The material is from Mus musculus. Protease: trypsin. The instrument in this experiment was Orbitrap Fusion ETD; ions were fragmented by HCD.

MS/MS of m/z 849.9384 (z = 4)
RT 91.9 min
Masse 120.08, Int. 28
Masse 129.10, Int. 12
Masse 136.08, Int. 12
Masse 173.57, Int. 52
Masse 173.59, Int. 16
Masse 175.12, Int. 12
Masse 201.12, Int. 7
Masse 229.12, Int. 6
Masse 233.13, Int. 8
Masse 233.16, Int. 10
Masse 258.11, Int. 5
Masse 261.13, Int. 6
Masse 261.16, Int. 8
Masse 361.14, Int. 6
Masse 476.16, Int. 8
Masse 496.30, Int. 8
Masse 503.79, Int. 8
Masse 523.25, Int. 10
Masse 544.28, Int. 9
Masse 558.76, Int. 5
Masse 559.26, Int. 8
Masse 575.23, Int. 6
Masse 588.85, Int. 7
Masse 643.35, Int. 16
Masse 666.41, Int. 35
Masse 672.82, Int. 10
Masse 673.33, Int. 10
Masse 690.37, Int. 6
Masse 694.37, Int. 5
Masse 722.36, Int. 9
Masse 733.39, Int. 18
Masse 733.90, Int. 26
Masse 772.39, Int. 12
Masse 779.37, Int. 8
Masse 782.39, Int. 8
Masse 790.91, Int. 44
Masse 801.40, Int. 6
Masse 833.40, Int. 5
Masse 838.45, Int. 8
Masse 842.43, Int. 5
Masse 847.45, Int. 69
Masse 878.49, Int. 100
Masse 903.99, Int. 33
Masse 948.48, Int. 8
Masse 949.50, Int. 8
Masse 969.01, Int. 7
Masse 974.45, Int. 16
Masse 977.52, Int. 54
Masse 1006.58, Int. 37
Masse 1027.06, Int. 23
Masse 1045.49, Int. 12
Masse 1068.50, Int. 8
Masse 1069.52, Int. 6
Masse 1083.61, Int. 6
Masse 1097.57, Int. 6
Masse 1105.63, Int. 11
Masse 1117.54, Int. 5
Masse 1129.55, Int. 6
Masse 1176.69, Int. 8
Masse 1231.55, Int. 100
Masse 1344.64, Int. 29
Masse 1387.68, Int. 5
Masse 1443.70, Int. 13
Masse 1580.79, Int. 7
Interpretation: YPPSVVESDAADIVFLIDSSDAVKPDGIAHIR
Chance of being right: 65%
Competing matches: PYPSVVESDAADIVFLIDSSDAVKPDGIAHIR, probability 35%
Two adjacent residues could be the other way round.
Precursor neutral mass: 3395.724 Da
Explained peaks (best match):
* 1231.55 = b12
* 878.49 = y8
* 847.45 = y16^2
* 977.52 = y18^2
* 790.91 = y15^2
* 1006.58 = y9
* 666.41 = y6
* 903.99 = y17^2
* 1344.64 = b13
* 120.08 = immonium F
* 733.90 = y14^2 M+1
* 1027.06 = y19^2
* 733.39 = y14^2
* 643.35 = b6
* 974.45 = b9
* 1443.70 = b14
* 175.12 = y1
* 136.08 = immonium Y
* 1045.49 = b10
* 772.39 = b7
* 233.16 = internal-FL-CO
* 544.28 = b5
* 261.16 = internal-FL
* 233.13 = a2
* 1176.69 = y11
* 496.30 = y4
* 782.39 = y15-NH3^2
* 838.45 = y16-H2O^2
* 503.79 = y9^2
* 1580.79 = y15
* 201.12 = internal-VE-CO
* 969.01 = y18-NH3^2
* 588.85 = y11^2
* 1083.61 = y20^2
* 229.12 = internal-VE
* 261.13 = b2
* 361.14 = internal-SSDA
* 258.11 = internal-DAA